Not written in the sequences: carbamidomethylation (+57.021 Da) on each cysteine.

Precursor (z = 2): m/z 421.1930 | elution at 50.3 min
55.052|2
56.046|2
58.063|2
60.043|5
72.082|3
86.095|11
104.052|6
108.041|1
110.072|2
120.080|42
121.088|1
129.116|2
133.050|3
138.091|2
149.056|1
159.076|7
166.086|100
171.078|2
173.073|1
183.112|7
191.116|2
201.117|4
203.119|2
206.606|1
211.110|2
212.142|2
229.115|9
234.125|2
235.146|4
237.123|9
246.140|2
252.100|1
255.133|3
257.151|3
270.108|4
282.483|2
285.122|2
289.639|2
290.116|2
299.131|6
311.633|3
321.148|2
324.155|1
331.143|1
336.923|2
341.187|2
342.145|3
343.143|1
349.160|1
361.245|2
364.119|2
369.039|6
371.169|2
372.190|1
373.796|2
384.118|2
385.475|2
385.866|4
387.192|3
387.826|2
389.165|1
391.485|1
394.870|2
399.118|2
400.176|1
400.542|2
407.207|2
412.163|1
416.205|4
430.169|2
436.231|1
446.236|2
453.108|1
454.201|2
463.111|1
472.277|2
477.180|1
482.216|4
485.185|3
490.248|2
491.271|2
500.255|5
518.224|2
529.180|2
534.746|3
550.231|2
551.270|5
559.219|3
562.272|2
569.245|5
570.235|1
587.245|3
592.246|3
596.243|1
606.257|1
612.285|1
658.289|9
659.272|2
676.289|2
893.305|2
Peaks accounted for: {"y1 +F": 166.086, "y2 +A": 237.123, "y3 +S": 324.155, "y5 +GT": 482.216, "b2 +EV": 229.115, "b5 +MGT": 518.224, "b7 +SA": 676.289, "b2-18": 211.110, "b3-18": 342.145, "b6-18": 587.245, "b7-18": 658.289, "GT internal": 159.076, "MGT internal": 290.116, "immonium S": 60.043, "immonium V": 72.082, "immonium M": 104.052, "immonium F": 120.080}
Possible peptides:
1. EVMGTSAF (95%)
Share of listed intensity explained: 51%
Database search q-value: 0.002
From protein: Poly(3-hydroxyalkanoate) polymerase subunit PhaE (phaE, I3R9Z3)
Position in protein: 106-113
Neutral mass: 840.371 Da
Peptide ends: one end was not made by the enzyme

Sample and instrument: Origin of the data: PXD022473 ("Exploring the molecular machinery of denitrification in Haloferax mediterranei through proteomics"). The sample originates from Haloferax mediterranei ATCC 33500. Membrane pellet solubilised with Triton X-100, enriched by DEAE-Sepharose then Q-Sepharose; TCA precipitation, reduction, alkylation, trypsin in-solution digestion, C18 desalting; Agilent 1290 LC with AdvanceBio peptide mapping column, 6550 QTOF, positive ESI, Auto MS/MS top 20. Recorded for this sample: strain: R-4 (ATCC 33500); material: membrane fraction (detergent micelles); genotype: wild type; treatment: anaerobic with 50 mM nitrate (denitrifying); time: 6 days anaerobic incubation; medium: 20% salt water with 0.5% yeast extract; extract: Triton X-100 solubilised membrane proteins; method: reversed-phase peptide LC, positive ESI QTOF, Auto MS/MS. The digesting enzyme was trypsin. Dissociation method: CID.